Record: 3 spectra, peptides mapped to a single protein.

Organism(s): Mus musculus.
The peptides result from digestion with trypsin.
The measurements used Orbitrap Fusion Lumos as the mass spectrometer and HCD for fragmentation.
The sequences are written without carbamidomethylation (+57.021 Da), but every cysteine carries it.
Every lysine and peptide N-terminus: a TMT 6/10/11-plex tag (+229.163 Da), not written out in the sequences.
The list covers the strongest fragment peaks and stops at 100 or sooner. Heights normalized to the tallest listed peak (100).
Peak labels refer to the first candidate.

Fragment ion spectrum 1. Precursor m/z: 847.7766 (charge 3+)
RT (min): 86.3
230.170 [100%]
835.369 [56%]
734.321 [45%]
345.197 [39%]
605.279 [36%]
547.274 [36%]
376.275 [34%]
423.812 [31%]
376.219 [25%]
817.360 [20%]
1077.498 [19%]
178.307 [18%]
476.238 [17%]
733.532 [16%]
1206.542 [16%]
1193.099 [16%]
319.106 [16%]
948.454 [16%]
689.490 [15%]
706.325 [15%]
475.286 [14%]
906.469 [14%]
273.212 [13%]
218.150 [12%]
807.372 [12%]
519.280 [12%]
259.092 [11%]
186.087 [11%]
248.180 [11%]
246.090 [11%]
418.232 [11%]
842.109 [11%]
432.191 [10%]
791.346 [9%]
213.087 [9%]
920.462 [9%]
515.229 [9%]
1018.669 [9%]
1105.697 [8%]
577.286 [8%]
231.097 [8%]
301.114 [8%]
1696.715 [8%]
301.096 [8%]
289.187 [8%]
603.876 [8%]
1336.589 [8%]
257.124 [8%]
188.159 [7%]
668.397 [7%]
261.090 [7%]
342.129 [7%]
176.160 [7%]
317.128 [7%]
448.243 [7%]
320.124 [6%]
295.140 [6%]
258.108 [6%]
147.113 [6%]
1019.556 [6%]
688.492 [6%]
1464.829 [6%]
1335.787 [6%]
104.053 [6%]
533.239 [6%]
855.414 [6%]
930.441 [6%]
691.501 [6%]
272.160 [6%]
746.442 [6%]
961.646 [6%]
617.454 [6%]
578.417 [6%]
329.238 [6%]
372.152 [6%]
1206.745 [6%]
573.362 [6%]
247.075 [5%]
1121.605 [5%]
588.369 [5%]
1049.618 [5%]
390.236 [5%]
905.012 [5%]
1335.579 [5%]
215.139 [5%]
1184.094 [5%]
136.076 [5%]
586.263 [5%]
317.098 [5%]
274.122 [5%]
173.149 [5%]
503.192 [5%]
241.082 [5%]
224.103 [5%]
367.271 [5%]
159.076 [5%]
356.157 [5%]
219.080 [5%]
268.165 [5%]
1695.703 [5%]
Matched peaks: 376.275 = y(1) | 733.532 = y(2) | 367.271 = y(2) 2+ | 423.812 = y(3) 2+ | 961.646 = y(4) | 1018.669 = y(5) | 1105.697 = y(6) | 1206.745 = y(7) | 603.876 = y(7) 2+ | 1335.787 = y(8) | 668.397 = y(8) 2+ | 1464.829 = y(9) | 345.197 = b(1) | 476.238 = b(2) | 605.279 = b(3) | 734.321 = b(4) | 835.369 = b(5) | 948.454 = b(6) | 1077.498 = b(7) | 1206.542 = b(8) | 1335.579 = b(9) | 1695.703 = b(13) | 817.360 = b(5)-H2O | 930.441 = b(6)-H2O | 448.243 = a(2) | 577.286 = a(3) | 706.325 = a(4) | 807.372 = a(5) | 920.462 = a(6) | 842.109 = precursor-NH3 3+ | 104.053 = imm M | 230.170 = cleaved tag | 1336.589 = b(9) isotope | 1696.715 = b(13) isotope
Peptide call: DMEETIEEETSGDLKK (near certain, 99%)

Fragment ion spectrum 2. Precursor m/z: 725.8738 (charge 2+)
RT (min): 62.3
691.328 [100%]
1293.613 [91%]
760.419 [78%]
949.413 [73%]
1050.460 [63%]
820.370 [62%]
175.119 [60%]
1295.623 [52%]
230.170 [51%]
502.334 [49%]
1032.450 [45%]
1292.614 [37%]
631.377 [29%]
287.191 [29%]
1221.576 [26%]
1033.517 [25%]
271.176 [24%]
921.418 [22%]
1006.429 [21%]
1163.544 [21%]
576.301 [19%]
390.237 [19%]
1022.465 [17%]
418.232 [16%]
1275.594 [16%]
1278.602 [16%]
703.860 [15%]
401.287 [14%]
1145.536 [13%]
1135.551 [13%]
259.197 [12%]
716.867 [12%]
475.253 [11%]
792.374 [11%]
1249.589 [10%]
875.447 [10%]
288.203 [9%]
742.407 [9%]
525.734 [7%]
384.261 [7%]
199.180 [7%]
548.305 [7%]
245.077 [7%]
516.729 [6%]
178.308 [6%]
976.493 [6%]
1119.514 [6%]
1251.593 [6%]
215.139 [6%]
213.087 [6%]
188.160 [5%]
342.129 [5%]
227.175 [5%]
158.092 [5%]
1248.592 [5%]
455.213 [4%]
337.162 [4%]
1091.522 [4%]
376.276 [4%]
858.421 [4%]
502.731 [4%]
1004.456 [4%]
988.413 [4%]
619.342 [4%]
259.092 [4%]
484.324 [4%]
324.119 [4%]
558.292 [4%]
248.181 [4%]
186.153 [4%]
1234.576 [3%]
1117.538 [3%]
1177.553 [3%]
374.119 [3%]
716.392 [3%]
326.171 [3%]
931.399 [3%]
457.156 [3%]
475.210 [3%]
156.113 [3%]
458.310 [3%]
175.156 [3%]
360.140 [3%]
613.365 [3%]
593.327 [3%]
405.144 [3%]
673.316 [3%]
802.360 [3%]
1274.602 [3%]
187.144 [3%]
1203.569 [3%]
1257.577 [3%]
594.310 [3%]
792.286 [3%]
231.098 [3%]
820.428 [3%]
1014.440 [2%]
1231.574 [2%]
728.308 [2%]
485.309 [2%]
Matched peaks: 175.119 = y(1) | 288.203 = y(2) | 401.287 = y(3) | 502.334 = y(4) | 631.377 = y(5) | 760.419 = y(6) | 875.447 = y(7) | 976.493 = y(8) | 1033.517 = y(9) | 287.191 = b(1) | 418.232 = b(2) | 475.253 = b(3) | 576.301 = b(4) | 691.328 = b(5) | 820.370 = b(6) | 949.413 = b(7) | 1050.460 = b(8) | 1163.544 = b(9) | 158.092 = y(1)-NH3 | 271.176 = y(2)-NH3 | 384.261 = y(3)-NH3 | 484.324 = y(4)-H2O | 485.309 = y(4)-NH3 | 613.365 = y(5)-H2O | 742.407 = y(6)-H2O | 858.421 = y(7)-NH3 | 558.292 = b(4)-H2O | 673.316 = b(5)-H2O | 802.360 = b(6)-H2O | 931.399 = b(7)-H2O | 1032.450 = b(8)-H2O | 1145.536 = b(9)-H2O | 259.197 = a(1) | 390.237 = a(2) | 548.305 = a(4) | 792.374 = a(6) | 921.418 = a(7) | 1022.465 = a(8) | 1135.551 = a(9) | 716.867 = precursor-H2O 2+ | 187.144 = int. TL-CO | 199.180 = int. LI-CO | 213.087 = int. ET-H2O | 215.139 = int. TL | 227.175 = int. LI | 231.098 = int. ET | 245.077 = int. DE | 259.092 = int. EE | 342.129 = int. EET-H2O | 360.140 = int. EET | 374.119 = int. DEE | 405.144 = int. MGTD | 230.170 = cleaved tag
Peptide call: GMGTDEETLIR (near certain, 99%)

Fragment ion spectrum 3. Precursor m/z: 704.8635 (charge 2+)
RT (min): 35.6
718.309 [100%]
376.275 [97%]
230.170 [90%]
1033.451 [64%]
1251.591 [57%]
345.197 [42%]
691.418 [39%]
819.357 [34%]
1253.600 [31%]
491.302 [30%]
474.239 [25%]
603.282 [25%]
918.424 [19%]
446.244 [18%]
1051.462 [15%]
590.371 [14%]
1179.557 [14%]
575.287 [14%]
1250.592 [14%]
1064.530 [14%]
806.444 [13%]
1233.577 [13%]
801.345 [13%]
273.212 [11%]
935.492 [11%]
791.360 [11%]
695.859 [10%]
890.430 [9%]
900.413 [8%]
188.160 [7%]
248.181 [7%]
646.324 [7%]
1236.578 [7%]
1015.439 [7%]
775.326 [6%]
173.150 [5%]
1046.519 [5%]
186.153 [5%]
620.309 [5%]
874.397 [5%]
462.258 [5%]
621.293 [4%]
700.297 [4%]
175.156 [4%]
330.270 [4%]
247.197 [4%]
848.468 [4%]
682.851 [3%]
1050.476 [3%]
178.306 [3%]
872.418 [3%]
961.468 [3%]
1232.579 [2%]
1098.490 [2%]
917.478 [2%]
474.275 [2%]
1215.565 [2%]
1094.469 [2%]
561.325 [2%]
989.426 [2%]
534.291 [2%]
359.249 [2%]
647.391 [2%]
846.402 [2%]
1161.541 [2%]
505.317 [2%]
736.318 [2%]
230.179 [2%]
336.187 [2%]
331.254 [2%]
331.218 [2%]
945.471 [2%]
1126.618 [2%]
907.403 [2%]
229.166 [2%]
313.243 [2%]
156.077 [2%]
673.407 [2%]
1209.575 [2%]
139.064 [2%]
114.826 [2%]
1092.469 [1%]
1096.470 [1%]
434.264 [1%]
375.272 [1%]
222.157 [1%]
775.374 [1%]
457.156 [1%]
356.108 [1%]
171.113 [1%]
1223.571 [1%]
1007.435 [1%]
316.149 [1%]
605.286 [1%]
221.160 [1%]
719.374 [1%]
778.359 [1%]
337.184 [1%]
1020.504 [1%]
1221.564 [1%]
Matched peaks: 376.275 = y(1) | 491.302 = y(2) | 590.371 = y(3) | 691.418 = y(4) | 806.444 = y(5) | 935.492 = y(6) | 1064.530 = y(7) | 345.197 = b(1) | 474.239 = b(2) | 603.282 = b(3) | 718.309 = b(4) | 819.357 = b(5) | 918.424 = b(6) | 1033.451 = b(7) | 359.249 = y(1)-NH3 | 474.275 = y(2)-NH3 | 673.407 = y(4)-H2O | 917.478 = y(6)-H2O | 1046.519 = y(7)-H2O | 700.297 = b(4)-H2O | 801.345 = b(5)-H2O | 900.413 = b(6)-H2O | 1015.439 = b(7)-H2O | 446.244 = a(2) | 575.287 = a(3) | 791.360 = a(5) | 890.430 = a(6) | 695.859 = precursor-H2O 2+ | 316.149 = int. DTV | 230.170 = cleaved tag
Peptide call: DEEDTVDK (near certain, 99%)

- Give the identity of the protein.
  Annexin A13 (Anxa13, Q99JG3).

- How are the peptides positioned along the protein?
  DEEDTVDK (162-169), DMEETIEEETSGDLKK (220-235), GMGTDEETLIR (261-271).

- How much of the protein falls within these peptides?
  Sequence coverage: 35/317 residues, 11%.